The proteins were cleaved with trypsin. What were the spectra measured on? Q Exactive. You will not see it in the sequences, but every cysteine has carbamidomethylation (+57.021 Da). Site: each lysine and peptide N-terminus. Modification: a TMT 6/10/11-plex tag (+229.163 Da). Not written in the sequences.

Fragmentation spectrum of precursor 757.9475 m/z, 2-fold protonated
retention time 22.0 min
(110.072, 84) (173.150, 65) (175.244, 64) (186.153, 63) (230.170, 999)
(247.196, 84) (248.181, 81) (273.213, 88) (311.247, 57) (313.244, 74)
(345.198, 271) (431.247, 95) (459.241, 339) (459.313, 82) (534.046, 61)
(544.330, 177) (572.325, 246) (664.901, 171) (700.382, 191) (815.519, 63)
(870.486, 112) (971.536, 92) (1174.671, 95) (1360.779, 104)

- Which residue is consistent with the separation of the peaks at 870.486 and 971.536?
  Subtraction gives 101.050, which matches the residue mass of threonine (T) (101.048).

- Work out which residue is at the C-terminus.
  Alanine (A).

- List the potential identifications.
  DNIQGITKPA - 99%

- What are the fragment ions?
  230.170 (cleaved tag) | 345.198 (b1) | 431.247 (a2) | 459.241 (b2) | 459.313 (internal-TK) | 544.330 (a3) | 572.325 (b3) | 664.901 (b8^2+) | 700.382 (b4) | 815.519 (y6) | 870.486 (b6) | 971.536 (b7)

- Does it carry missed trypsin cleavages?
  Count: 0.

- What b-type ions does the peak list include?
  b1, b2, b3, b4, b6, b7 and b8.